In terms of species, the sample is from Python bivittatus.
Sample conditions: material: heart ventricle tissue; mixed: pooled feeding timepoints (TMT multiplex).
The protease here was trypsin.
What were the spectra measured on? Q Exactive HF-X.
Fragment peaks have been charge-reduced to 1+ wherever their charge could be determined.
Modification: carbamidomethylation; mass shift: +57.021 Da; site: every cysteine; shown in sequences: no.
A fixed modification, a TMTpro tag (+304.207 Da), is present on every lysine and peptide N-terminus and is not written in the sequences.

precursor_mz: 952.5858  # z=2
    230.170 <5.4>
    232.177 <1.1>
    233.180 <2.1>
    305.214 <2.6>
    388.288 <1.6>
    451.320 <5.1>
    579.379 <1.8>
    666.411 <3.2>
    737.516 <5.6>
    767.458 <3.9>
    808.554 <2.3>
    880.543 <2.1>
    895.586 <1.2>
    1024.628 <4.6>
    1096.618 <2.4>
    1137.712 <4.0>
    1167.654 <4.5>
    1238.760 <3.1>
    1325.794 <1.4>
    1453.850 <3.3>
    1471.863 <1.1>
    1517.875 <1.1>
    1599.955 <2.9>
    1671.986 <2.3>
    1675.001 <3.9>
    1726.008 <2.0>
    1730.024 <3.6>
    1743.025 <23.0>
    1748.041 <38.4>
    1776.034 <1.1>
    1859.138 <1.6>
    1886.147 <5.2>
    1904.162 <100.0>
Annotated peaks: [(451.320, "y1"), (579.379, "y2"), (666.411, "y3"), (767.458, "y4"), (880.543, "y5"), (1096.618, "y7"), (1167.654, "y8"), (737.516, "b1"), (808.554, "b2"), (895.586, "b3"), (1024.628, "b4"), (1137.712, "b5"), (1238.760, "b6"), (1325.794, "b7"), (1453.850, "b8"), (1904.162, "prec"), (305.214, "cleaved tag")]
Ranking:
1) KASEITSQK (99%)
Theoretical neutral mass: 1903.1560 Da
Share of listed intensity explained: 61%
Cleavages seen: 8 of 8
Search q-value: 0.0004
Species: Python bivittatus
Measured neutral mass: 1903.157 Da